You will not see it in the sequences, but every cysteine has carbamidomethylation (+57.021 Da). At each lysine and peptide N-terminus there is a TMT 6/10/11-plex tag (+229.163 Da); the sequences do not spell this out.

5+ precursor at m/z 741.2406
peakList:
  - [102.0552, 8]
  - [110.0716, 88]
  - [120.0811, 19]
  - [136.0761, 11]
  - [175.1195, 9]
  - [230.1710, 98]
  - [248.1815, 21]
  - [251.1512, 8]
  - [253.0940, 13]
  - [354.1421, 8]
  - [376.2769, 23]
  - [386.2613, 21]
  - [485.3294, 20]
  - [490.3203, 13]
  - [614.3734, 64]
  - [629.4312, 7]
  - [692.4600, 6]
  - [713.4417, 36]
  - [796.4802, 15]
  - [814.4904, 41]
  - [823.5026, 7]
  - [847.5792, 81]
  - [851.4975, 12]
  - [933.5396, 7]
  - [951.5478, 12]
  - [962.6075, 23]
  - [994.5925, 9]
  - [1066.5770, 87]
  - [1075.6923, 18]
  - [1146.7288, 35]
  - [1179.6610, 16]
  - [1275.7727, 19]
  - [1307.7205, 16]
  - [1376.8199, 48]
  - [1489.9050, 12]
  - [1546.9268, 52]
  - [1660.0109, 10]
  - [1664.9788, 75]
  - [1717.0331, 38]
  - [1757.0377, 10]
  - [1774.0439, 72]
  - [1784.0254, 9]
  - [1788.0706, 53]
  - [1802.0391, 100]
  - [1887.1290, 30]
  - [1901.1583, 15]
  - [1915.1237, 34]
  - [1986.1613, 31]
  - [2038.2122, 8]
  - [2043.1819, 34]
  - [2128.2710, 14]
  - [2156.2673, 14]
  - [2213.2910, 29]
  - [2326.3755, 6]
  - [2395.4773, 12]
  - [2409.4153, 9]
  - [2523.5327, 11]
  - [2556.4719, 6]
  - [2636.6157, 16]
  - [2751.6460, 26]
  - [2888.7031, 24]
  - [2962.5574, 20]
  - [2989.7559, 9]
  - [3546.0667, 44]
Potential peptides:
* GVVEVTHDLQKHLAGLGLTEAIDKNK (prob. 99%)
Mods: only the fixed ones
Theoretical neutral mass: 3701.1651 Da
Error: +0.4 ppm
Share of listed intensity explained: 90%
Bonds covered: 24 of 25
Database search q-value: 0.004
From protein: Serpin H1 (SERPINH1, P50454)
Protein's organism: Homo sapiens
Neutral mass: 3701.167 Da
Marked peaks: imm E 102.0552, imm H 110.0716, intact tag 230.1710, internal-HL 251.1512, internal-HD 253.0940, internal-THD 354.1421, y1 376.2769, b2 386.2613, b3 485.3294, y2 490.3203, b4 614.3734, b5 713.4417, b6-H2O 796.4802, b6 814.4904, y3 847.5792, b7-H2O 933.5396, b7 951.5478, y4 962.6075, b8 1066.5770, y5 1075.6923, y6 1146.7288, b9 1179.6610, y7 1275.7727, b10 1307.7205, y8 1376.8199, y9 1489.9050, y10 1546.9268, y11 1660.0109, b11 1664.9788, y12 1717.0331, a12 1774.0439, b12-H2O 1784.0254, y13 1788.0706, b12 1802.0391, a13 1887.1290, y14 1901.1583, b13 1915.1237, b14 1986.1613, y15 2038.2122, b15 2043.1819, a16 2128.2710, b16 2156.2673, b17 2213.2910, b18 2326.3755, y16 2395.4773, b19-H2O 2409.4153, y17 2523.5327, b20 2556.4719, y18 2636.6157, y19 2751.6460, y20 2888.7031, y21 2989.7559

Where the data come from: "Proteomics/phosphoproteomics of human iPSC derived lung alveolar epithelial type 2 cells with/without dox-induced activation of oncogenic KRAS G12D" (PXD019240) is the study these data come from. Sample: Homo sapiens. The protease used was trypsin. Mass spectrometer: Q Exactive HF-X. The software merged each recognised isotope cluster into one peak at charge 1.